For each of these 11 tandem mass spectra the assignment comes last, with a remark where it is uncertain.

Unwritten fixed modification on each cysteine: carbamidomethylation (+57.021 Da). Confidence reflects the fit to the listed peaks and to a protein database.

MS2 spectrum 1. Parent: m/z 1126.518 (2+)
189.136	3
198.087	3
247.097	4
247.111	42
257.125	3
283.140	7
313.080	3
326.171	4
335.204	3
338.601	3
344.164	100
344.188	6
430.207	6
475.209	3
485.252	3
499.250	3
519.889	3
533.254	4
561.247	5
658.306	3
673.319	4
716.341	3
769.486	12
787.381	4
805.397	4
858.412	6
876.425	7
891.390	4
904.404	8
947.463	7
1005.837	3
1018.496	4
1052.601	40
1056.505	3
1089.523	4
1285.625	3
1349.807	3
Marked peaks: 344.16 is y3; 247.11 is y2; 904.40 is y8; 283.14 is int. PGQ; 947.46 is b10; 876.43 is b9; 858.41 is b9-H2O; 430.21 is int. PGQF; 561.25 is int. PGQFM; 1018.50 is b11; 787.38 is b8-H2O; 805.40 is b8; 1089.52 is b12; 658.31 is int. PGQFMP; 475.21 is y4; 257.13 is int. QQ; 716.34 is b7-H2O
Proposed peptide: YQQATAAAAAAAAGMPGQFMPPM (confidence 0.90)
PTMs: none
Formula: C98H150N26O29S3
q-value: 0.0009
Peptide ends: one end was not made by the enzyme

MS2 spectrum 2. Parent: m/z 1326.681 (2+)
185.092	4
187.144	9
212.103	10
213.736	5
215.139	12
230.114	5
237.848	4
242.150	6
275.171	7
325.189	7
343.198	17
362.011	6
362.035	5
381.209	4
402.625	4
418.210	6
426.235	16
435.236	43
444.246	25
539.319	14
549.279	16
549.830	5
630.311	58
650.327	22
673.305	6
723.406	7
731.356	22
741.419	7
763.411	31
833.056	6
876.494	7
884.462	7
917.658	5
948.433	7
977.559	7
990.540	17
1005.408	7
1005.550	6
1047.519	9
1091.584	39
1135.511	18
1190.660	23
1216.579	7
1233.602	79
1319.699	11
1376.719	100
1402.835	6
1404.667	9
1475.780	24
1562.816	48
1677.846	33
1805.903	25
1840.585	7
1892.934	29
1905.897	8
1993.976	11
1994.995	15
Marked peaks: 1376.72 is y12; 1562.82 is y14; 435.24 is y3; 1091.58 is y9; 1677.85 is y15; 763.41 is y6; 1892.93 is y17; 1805.90 is y16; 444.25 is b4; 1475.78 is y13; 1190.66 is y10; 650.33 is y5; 343.20 is b3; 990.54 is y8; 549.28 is y4; 426.24 is b4-H2O; 1995.00 is y18 iso1; 539.32 is b5-H2O; 215.14 is b2; 1319.70 is y11; 1993.98 is y18; 212.10 is int. NP; 187.14 is a2; 325.19 is b3-H2O; 741.42 is b7-H2O; 876.49 is y7; 418.21 is y3-NH3; 242.15 is int. IQ; 230.11 is int. QT
Proposed peptide: TIQTLTTSQDSVGEVTNLLTNPYR as its M+1 isotope (confidence 0.99)
PTMs: none
Formula: C113H187N31O42
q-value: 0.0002

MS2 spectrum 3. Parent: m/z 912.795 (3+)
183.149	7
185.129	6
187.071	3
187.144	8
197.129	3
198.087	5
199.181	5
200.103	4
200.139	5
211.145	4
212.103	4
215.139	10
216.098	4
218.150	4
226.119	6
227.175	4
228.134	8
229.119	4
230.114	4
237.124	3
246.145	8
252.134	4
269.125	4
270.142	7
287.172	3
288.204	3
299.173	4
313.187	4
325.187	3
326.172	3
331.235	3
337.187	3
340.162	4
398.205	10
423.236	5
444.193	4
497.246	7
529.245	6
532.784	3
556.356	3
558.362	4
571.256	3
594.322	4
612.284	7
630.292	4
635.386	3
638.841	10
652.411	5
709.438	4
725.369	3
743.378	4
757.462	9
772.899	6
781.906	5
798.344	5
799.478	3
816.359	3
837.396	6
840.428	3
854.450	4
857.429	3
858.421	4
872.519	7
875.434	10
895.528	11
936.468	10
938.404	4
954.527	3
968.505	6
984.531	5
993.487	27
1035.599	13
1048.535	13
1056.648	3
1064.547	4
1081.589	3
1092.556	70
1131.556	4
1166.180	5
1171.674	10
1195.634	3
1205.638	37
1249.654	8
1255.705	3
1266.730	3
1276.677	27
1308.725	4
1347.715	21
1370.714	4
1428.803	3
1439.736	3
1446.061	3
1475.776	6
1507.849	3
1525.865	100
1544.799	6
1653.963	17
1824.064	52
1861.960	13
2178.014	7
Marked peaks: 1092.56 is b11; 1205.64 is b12; 993.49 is b10; 1276.68 is b13; 1347.72 is b14; 1861.96 is b19; 398.21 is int. PATQ; 875.43 is y8; 936.47 is b9; 638.84 is b13++; 228.13 is y2-H2O; 246.15 is y2; 497.25 is b10++; 529.25 is int. PATQM; 1544.80 is b16-H2O; 1475.78 is b15; 837.40 is b8; 772.90 is b16-H2O++; 423.24 is b4; 781.91 is b16++; 630.29 is int. PATQMT; 229.12 is y2-NH3; 594.32 is b12-H2O++; 571.26 is int. PGEMVG; 857.43 is y8-H2O
Proposed peptide: SVVHPGEMVGVLAAQSIGEPATQMTLN (confidence 0.90)
PTMs: none
Formula: C117H194N32O39S2
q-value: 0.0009
Peptide ends: one end was not made by the enzyme

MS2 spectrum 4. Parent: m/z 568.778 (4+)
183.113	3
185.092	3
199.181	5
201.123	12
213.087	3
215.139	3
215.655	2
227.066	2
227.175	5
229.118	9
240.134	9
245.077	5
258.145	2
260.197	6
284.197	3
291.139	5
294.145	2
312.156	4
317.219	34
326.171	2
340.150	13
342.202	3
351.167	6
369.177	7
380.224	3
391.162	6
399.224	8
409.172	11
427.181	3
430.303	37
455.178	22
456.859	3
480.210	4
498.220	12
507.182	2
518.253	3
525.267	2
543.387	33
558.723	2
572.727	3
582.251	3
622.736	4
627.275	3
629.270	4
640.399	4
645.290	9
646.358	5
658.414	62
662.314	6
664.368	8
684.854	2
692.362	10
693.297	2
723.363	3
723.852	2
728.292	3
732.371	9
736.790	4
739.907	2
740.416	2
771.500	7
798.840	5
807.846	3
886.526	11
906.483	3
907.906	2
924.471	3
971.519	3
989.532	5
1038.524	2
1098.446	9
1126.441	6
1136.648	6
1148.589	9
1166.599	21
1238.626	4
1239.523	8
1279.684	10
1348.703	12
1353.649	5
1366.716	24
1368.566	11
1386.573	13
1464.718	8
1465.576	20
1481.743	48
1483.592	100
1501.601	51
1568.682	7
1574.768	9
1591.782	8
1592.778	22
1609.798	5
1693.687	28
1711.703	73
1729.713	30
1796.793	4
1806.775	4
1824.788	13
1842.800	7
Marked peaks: 1483.59 is b12-H2O; 1711.70 is b14-H2O; 658.41 is y6; 1501.60 is b12; 1481.74 is y13; 430.30 is y4; 317.22 is y3; 543.39 is y5; 1729.71 is b14; 1366.72 is y12; 1592.78 is y14-NH3; 1166.60 is y10; 1824.79 is b15-H2O; 1386.57 is b11; 498.22 is b4-H2O; 1348.70 is y12-H2O; 201.12 is int. SI; 1368.57 is b11-H2O; 886.53 is y8; 1279.68 is y11; 240.13 is b2-H2O; 229.12 is int. DL; 732.37 is y13-H2O++; 645.29 is b5-H2O; 1148.59 is y10-H2O; 399.22 is int. DLLG; 1591.78 is y14-H2O; 1464.72 is y13-NH3; 771.50 is y7; 1842.80 is b15; 369.18 is b3-H2O; 391.16 is int. FQD; 260.20 is y2; 199.18 is int. IL-CO; 227.18 is int. IL; 1609.80 is y14; 798.84 is b13-H2O++; 640.40 is y6-H2O; 807.85 is b13++; 183.11 is int. SI-H2O; 342.20 is int. LDL; 284.20 is int. LLG; 185.09 is b3-H2O++; 518.25 is y9-H2O++; 215.66 is y4++; 258.15 is b2
Proposed peptide: EKEEFQDSILEDLDLLGIK, carrying a calcium ion in place of two protons (+37.947 Da) at an undetermined site (confidence 0.90)

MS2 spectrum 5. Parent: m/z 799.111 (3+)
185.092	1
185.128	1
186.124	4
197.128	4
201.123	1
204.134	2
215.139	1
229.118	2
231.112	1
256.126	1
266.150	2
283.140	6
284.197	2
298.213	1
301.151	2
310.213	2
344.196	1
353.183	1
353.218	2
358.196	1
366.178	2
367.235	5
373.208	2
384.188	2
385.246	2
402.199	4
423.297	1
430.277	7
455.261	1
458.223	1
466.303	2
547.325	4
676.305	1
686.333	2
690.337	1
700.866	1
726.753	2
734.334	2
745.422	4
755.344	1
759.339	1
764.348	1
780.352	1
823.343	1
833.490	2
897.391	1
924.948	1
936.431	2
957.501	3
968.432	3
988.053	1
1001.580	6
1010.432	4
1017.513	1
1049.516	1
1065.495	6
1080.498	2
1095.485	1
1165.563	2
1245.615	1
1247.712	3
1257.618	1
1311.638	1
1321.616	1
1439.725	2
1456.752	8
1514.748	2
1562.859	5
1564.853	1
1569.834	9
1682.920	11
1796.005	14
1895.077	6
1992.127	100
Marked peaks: 1992.13 is y19; 1796.01 is y17; 1682.92 is y16; 1569.83 is y15; 1456.75 is y14; 430.28 is y4; 1895.08 is y18; 402.20 is b4; 745.42 is y7; 186.12 is int. GK; 197.13 is int. PV; 957.50 is y9; 229.12 is int. LD; 284.20 is int. IIG; 310.21 is int. PVI; 1439.73 is y14-NH3; 301.15 is int. N(+0.98)GK; 384.19 is b4-H2O; 201.12 is int. SL; 185.13 is int. AL; 423.30 is int. PVII; 988.05 is y19-NH3++
Proposed peptide: TN(+0.98)GKPVIIIGATNRPDSLDAALR as its M+2 isotope (confidence 0.90)
PTMs: deamidation on N2
Formula: C103H177N31O34

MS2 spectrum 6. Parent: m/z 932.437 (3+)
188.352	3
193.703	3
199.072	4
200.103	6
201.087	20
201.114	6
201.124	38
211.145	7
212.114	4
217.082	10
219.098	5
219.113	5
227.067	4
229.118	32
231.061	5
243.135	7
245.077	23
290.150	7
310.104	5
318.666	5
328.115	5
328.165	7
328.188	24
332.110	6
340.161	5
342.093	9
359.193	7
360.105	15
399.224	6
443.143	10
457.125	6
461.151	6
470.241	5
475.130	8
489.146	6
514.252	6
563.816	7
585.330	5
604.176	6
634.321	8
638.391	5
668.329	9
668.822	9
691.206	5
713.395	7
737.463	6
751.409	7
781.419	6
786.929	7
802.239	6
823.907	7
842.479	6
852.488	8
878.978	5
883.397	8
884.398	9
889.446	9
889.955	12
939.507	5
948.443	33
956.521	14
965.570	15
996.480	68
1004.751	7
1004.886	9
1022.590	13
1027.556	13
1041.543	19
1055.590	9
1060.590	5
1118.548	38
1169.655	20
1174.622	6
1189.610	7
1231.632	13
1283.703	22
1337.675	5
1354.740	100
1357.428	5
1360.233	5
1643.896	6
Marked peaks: 1354.74 is b13; 201.12 is a2; 229.12 is b2; 328.19 is b3; 1283.70 is b12; 1169.66 is b11; 201.09 is y2-H2O; 965.57 is b9; 360.11 is int. DED; 1022.59 is b10; 342.09 is int. DED-H2O; 852.49 is b8; 475.13 is int. DEDD; 290.15 is int. AFA; 751.41 is b14++; 786.93 is b15++; 1643.90 is b16; 514.25 is b5; 332.11 is int. SED; 399.22 is b4; 461.15 is int. ESED; 489.15 is int. EDED; 219.10 is y2; 585.33 is b11++; 878.98 is b17++
Proposed peptide: DIVADKPILGFNAFAALESEDEDDEA as its M+1 isotope (confidence 0.99)
PTMs: none
Formula: C122H184N28O47
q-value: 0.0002

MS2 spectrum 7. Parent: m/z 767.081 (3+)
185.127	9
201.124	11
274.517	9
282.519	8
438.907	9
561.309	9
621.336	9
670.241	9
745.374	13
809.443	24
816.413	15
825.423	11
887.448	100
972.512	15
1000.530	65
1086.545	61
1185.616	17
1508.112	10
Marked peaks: 887.45 is b9; 1000.53 is b10; 1086.55 is y9; 809.44 is y7; 1185.62 is y10; 972.51 is y8; 816.41 is b8; 745.37 is b7; 201.12 is int. SI; 185.13 is int. IA
Proposed peptide: SASKEEIAALIVNYFSSIVEK as its M+1 isotope (confidence 0.90)
PTMs: none
Formula: C104H168N24O34
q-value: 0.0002

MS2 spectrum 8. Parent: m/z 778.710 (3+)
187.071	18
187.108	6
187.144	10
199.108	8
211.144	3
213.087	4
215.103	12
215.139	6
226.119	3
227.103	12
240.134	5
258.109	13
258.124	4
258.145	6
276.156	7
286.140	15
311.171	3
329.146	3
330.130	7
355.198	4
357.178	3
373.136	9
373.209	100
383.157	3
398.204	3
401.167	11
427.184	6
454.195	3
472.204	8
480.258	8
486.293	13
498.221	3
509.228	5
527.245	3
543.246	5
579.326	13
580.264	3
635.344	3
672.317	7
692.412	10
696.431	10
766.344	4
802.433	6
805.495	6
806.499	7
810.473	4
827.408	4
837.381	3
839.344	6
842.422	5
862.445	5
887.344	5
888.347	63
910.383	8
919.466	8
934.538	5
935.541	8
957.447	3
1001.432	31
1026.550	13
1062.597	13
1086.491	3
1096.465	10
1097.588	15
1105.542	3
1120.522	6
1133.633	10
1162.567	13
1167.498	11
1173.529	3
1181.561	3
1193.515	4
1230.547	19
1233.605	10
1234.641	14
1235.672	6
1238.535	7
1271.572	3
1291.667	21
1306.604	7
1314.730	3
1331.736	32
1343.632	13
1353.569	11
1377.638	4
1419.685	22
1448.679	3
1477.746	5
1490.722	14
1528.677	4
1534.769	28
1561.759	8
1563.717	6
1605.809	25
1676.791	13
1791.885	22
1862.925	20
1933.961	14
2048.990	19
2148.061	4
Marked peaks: 373.21 is y3; 1534.77 is y14; 1605.81 is y15; 1791.89 is y16; 1291.67 is y12; 1862.93 is y17; 2048.99 is y19; 187.07 is b2; 286.14 is b3; 1097.59 is y10; 1933.96 is y18; 1234.64 is y11; 486.29 is y4; 258.11 is int. DAA; 1026.55 is y9; 227.10 is int. PE; 215.10 is int. DV; 401.17 is b4; 696.43 is y6; 472.20 is b5; 199.11 is int. PE-CO; 276.16 is y2; 330.13 is int. DVD; 187.11 is y3++; 258.15 is a3; 1477.75 is y13; 543.25 is b6; 2148.06 is y20; 810.47 is y7; 258.12 is int. AW; 355.20 is y3-H2O; 454.20 is b5-H2O; 383.16 is b4-H2O; 357.18 is int. VDAA; 211.14 is int. PL
Proposed peptide: ADVDAAWAGWGHASENPLLPEK (confidence 0.75); alternatively anything else (confidence 0.25)

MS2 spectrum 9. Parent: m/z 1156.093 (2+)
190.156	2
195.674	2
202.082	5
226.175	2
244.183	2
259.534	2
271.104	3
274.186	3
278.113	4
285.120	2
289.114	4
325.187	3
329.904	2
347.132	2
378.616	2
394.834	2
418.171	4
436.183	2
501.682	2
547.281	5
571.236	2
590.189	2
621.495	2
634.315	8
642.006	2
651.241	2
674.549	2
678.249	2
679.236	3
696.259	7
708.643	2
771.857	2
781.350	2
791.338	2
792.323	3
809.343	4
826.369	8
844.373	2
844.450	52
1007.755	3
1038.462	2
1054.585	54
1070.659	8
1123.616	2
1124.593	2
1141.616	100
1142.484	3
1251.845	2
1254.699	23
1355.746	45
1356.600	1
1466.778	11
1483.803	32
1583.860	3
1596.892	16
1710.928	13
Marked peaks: 1141.62 is y11; 1054.59 is y10; 844.45 is y8; 1355.75 is y13; 1483.80 is y14; 1254.70 is y12; 1596.89 is y15; 1710.93 is y16; 1466.78 is y14-NH3; 634.32 is y6; 826.37 is b7; 696.26 is b6-NH3; 202.08 is b2; 547.28 is y5; 278.11 is int. YN; 289.11 is b3; 418.17 is b4-H2O; 809.34 is b7-NH3; 271.10 is b3-H2O; 274.19 is y2; 1123.62 is y11-H2O; 1124.59 is y11-NH3; 436.18 is b4
Proposed peptide: SNSFYNLQTISPIPISGSEVR as its M+2 isotope (confidence 0.99)
PTMs: none
Formula: C102H161N27O34
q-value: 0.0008

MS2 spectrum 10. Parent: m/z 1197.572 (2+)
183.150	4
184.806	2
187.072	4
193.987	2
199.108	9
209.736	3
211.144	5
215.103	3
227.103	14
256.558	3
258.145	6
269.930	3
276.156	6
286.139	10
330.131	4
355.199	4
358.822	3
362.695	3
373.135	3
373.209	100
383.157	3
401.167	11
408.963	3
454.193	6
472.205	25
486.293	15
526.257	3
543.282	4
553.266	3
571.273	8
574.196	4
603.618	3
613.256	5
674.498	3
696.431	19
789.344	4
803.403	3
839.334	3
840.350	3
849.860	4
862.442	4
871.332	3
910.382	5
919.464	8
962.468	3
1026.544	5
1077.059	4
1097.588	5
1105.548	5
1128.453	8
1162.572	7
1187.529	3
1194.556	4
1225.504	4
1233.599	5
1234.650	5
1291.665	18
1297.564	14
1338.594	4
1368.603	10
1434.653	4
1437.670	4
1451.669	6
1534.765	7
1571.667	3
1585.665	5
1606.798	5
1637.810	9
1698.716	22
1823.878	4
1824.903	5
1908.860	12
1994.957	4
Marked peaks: 373.21 is y3; 472.21 is b5; 1698.72 is b16; 696.43 is y6; 1291.67 is y12; 486.29 is y4; 1297.56 is b12; 227.10 is int. PE; 1908.86 is b18; 401.17 is b4; 286.14 is b3; 1368.60 is b13; 199.11 is int. PE-CO; 571.27 is b6; 1534.77 is y14; 258.15 is a3; 276.16 is y2; 454.19 is b5-H2O; 1097.59 is y10; 1026.54 is y9; 1234.65 is y11; 211.14 is int. PL; 1823.88 is y16; 355.20 is y3-H2O; 330.13 is int. DVD; 849.86 is b16++; 183.15 is int. PL-CO; 789.34 is b7; 187.07 is b2; 215.10 is int. DV; 383.16 is b4-H2O; 803.40 is y15++; 553.27 is b6-H2O
Proposed peptide: ADVDAVW(+31.99)AGWGHASENPLLPEK (confidence 0.90)
PTMs: dioxidation on W7
Formula: C107H156N28O35
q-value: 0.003

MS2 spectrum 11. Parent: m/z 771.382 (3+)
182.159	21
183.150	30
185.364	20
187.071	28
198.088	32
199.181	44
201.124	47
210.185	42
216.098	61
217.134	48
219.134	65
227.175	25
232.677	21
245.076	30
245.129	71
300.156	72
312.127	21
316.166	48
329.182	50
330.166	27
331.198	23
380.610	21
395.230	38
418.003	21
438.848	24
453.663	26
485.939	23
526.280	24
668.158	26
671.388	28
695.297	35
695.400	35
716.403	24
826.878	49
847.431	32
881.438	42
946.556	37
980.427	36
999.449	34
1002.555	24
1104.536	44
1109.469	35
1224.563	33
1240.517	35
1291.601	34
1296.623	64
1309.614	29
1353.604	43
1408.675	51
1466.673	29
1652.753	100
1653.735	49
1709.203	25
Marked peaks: 1652.75 is b15; 300.16 is b3; 219.13 is y2; 1408.68 is b13; 329.18 is y3-H2O; 826.88 is b15++; 201.12 is y2-H2O; 395.23 is b4-H2O; 1291.60 is b12-H2O; 1309.61 is b12; 187.07 is b2; 330.17 is y3-NH3
Proposed peptide: EGILMAVDHLDDVDEILSQSL (confidence 0.90)
PTMs: none
Formula: C99H162N24O37S
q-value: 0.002
Peptide ends: one end was not made by the enzyme

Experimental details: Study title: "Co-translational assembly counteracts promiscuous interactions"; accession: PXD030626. Taxon: Saccharomyces cerevisiae. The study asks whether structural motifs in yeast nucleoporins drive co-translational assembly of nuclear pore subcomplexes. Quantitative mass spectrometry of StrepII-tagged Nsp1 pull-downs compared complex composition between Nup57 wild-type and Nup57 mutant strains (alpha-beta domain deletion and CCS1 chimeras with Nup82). enzyme=trypsin. Note that the instrument was Orbitrap Fusion Lumos. These are deconvoluted peaks, so an ion of higher charge, the precursor included, can appear at its 1+ m/z.